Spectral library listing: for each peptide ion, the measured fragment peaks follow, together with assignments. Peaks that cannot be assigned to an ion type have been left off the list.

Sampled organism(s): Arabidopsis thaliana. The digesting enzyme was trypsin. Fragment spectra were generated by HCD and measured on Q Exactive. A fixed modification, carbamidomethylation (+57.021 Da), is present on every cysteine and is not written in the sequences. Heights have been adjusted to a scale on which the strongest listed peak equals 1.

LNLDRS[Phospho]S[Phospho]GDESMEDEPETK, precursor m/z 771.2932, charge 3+
200.139[0.091] a2
211.107[0.107] b2-NH3
227.103[0.105] internal EP
228.134[0.529] b2
245.076[0.071] internal DE
248.160[0.265] y2
328.150[0.077] internal PET
474.256[0.813] y4
489.706[0.079] y8++
533.222[0.084] y9++
559.697[0.163] b9++
575.232[0.079] b10-H3PO4++
585.288[0.116] y5-H2O
603.300[0.263] y5
624.220[0.201] b10++
658.730[0.240] b11-H2O++
667.738[0.185] b11++
700.308[0.113] y6-H2O
718.326[0.644] y6
738.636[0.122] p-H3PO4+++
765.291[0.186] p-H2O+++
829.356[0.143] y7-H2O
847.368[1.000] y7
978.406[0.430] y8
986.331[0.098] y16++
993.888[0.072] y17-H3PO4++
994.386[0.135] y17-H3PO4++ iso1
1020.413[0.077] b9-H3PO4
1033.865[0.072] y17-H2O++
1042.871[0.279] y17++
1050.911[0.088] y18-H3PO4++
1065.441[0.405] y9
1099.895[0.074] y18++
1194.481[0.102] y10
1247.433[0.083] b10
1316.452[0.075] b11-H2O
Confidence: 0.99